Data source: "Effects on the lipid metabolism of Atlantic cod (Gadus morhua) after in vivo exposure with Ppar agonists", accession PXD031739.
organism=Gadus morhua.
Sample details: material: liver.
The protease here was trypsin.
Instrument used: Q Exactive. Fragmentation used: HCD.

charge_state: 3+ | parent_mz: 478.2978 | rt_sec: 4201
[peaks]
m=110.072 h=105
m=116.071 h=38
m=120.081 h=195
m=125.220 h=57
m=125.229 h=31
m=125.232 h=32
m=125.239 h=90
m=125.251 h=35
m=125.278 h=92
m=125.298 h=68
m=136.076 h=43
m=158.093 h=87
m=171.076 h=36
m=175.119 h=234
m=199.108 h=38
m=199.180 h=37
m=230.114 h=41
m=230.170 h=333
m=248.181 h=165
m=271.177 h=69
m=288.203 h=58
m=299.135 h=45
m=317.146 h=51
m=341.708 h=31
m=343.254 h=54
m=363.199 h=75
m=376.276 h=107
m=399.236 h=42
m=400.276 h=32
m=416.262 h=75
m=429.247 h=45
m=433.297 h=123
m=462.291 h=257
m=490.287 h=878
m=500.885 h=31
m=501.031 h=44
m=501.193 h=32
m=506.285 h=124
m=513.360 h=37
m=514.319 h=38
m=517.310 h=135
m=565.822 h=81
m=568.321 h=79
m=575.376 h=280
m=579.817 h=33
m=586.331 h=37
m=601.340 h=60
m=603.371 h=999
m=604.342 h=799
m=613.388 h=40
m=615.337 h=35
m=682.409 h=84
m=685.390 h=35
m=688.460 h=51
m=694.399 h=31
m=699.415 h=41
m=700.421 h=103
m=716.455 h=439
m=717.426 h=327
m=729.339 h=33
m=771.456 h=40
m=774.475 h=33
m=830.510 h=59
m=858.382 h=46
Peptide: (tmt)-PYILISTQIR, 99%
Mods: a TMT 6/10/11-plex tag on the N-terminus | Precursor error: +4.4 ppm | Bond coverage: 8 of 9 | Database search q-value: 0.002 | Source protein: GTP cyclohydrolase 1 feedback regulatory protein (A0A8C5FCI4) | Protein positions: 2-11 | Organism: Gadus morhua | Observed mass: 1431.872 Da | Order not fixed by the main ion series: P1-Y2
Ion assignments: 603.371 (b3+), 490.287 (b2+), 604.342 (y5+), 716.455 (b4+), 230.170 (whole tag), 717.426 (y6+), 575.376 (a3+), 462.291 (a2+), 175.119 (y1+), 517.310 (y4+), 158.093 (y1-NH3+), 416.262 (y3+), 271.177 (y2-NH3+), 830.510 (y7+), 288.203 (y2+), 317.146 (STQ internal), 688.460 (a4+), 299.135 (STQ-H2O internal), 136.076 (imm(Y)), 399.236 (y3-NH3+), 699.415 (y6-H2O+), 230.114 (TQ internal), 586.331 (y5-H2O+)